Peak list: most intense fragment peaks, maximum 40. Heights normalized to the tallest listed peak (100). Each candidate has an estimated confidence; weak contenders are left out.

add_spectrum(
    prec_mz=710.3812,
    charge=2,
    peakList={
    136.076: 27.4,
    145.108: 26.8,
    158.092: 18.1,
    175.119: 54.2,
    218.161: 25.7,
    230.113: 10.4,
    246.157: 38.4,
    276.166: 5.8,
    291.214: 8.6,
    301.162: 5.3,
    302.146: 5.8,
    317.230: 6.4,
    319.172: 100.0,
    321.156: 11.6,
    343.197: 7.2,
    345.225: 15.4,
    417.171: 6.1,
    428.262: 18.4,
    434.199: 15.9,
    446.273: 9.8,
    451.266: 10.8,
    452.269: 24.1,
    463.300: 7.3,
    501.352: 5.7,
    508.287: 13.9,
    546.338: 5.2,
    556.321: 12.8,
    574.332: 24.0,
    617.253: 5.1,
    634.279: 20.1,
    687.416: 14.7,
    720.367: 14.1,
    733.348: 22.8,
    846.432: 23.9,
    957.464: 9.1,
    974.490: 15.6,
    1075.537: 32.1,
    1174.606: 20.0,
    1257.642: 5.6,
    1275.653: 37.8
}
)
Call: [+144.1021]-TVTQLVAEDGSR (prob. 0.99)
Calculated mass: 1418.7487 Da
Precursor mass error: -0.6 ppm
Share of listed intensity explained: 77%
Cleavages seen: 9 of 11
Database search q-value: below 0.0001
Neutral mass: 1418.748 Da
Order not shown by the fragments: A7-E8, G10-S11
Fragment annotation:
- 145.108: tag ion
- 158.092: y1-NH3
- 175.119: y1
- 218.161: a1
- 230.113: internal TQ
- 246.157: b1
- 301.162: y3-H2O
- 302.146: y3-NH3
- 317.230: a2
- 319.172: y3
- 343.197: internal TQL
- 345.225: b2
- 417.171: y4-NH3
- 428.262: b3-H2O
- 434.199: y4
- 446.273: b3
- 546.338: a4
- 556.321: b4-H2O
- 574.332: b4
- 617.253: y6-NH3
- 634.279: y6
- 687.416: b5
- 733.348: y7
- 846.432: y8
- 957.464: y9-NH3
- 974.490: y9
- 1075.537: y10
- 1174.606: y11

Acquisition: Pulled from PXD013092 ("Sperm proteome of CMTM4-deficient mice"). The sample analysed here came from Mus musculus. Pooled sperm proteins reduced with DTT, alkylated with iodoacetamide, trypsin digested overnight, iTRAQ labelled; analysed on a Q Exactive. Enzymatic digestion was performed using trypsin. Tandem mass spectra were obtained on Q Exactive.